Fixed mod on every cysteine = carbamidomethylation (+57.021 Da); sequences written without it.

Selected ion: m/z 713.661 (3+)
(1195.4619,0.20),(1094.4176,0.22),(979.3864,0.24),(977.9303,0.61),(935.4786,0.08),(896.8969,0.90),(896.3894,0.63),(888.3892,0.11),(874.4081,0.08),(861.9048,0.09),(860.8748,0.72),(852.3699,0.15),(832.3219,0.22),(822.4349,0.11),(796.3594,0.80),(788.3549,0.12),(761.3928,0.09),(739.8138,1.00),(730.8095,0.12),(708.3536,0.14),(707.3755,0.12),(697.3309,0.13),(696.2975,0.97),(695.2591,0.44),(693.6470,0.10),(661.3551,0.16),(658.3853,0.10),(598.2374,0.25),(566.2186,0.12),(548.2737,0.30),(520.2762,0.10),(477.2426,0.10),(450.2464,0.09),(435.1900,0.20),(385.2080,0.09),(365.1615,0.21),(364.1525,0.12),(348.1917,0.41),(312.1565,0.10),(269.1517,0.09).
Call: AIYAELSPVTDFHEACCR
Estimated confidence: confident
Modified residues: only the fixed ones | Explained intensity: 82% | Backbone bonds with an ion: 12 of 17
Interpreted peaks:
mz,ion
348.1917,b3
364.1525,int. YAE
385.2080,int. SPVT
520.2762,a5
548.2737,b5
566.2186,y4
598.2374,y9++
661.3551,b6
695.2591,y5
696.2975,y11++
697.3309,int. PVTDFH
730.8095,y12-H2O++
739.8138,y12++
796.3594,y13++
832.3219,y6
852.3699,y14-NH3++
860.8748,y14++
896.3894,y15++
896.8969,y15++ isotope
977.9303,y16++
979.3864,y7
1094.4176,y8
1195.4619,y9

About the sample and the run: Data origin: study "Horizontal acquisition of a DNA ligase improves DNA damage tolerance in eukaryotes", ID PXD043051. The sample under study is from Adineta vaga. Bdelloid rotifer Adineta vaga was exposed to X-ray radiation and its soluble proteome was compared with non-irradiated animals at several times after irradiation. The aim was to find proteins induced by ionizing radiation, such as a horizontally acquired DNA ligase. Conditions of this sample: material: whole animal soluble protein extract. The digestion used trypsin. Mass spectrometer used: timsTOF Pro.